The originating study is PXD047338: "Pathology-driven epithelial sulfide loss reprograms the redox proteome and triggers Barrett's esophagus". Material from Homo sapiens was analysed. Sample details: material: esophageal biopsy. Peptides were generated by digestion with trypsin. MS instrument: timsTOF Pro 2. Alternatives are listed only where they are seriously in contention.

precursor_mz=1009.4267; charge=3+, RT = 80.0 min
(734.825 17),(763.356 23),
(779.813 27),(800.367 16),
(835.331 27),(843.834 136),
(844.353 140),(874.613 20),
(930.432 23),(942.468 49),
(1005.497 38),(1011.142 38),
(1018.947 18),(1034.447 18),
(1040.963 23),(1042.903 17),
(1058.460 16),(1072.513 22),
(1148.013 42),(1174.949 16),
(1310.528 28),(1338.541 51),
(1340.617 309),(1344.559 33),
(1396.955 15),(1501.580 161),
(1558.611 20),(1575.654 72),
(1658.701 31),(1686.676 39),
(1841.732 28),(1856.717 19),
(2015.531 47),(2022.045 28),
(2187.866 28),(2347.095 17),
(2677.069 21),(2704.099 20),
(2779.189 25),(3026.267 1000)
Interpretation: M[Oxidation]NEEM[Oxidation]RESEGLYGQPGDETYQDIFR
How sure: 90%
Theoretical neutral mass: 3025.2706 Da | Intensity explained: 72% | Protein: Arf-GAP with coiled-coil, ANK repeat and PH domain-containing protein 2 (ACAP2, Q15057) | Position in protein: 731-755 | Residues the ladder does not order: M1-L11, P15-E18, T19-Y20, Q21-R25
Fragment matches: 942.47 y7, 1340.62 y11, 734.83 y12++ +Q, 763.36 y13++ +G, 1338.54 b11, 1501.58 b12 +Y, 1558.61 b13 +G, 779.81 b13++, 1686.68 b14 +Q, 843.83 b14++, 1042.90 b18++, 1174.95 b20++ +TY, 835.33 b14-NH3++, 1344.56 b23-NH3++, 1310.53 a11, 3026.27 p